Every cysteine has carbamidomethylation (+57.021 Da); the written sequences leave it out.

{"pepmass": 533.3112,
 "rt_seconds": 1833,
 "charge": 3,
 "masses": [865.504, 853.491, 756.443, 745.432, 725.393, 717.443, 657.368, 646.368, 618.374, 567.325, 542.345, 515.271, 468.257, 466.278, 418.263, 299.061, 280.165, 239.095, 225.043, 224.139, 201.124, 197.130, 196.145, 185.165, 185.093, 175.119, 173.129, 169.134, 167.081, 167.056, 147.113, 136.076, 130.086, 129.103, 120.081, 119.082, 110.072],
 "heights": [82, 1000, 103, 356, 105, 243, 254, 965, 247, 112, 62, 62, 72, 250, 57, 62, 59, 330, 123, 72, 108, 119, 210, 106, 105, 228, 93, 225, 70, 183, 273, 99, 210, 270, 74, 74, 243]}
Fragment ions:
147.11  y1 +K
542.35  y5
657.37  y6 +D
756.44  y7 +V
853.49  y8 +P
646.37  b6
745.43  b7 +V
129.10  y1-H2O
130.09  y1-NH3
201.12  y2-NH3
515.27  b5-H2O
618.37  a6
717.44  a7
169.13  int(VP-CO)
197.13  int(VP)
468.26  int(PVDR)
120.08  immonium F
Candidate: ARFGTLVPVDRPAAK (0.90)
Formula: C72H120N22O19
Precursor error: +1.1 ppm
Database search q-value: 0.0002
Neutral mass: 1596.912 Da

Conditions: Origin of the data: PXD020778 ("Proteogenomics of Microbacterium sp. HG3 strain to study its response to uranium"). Species of origin: Microbacterium sp. Sample conditions: strain: HG3. The digestion used trypsin. Spectrometer: Q Exactive HF.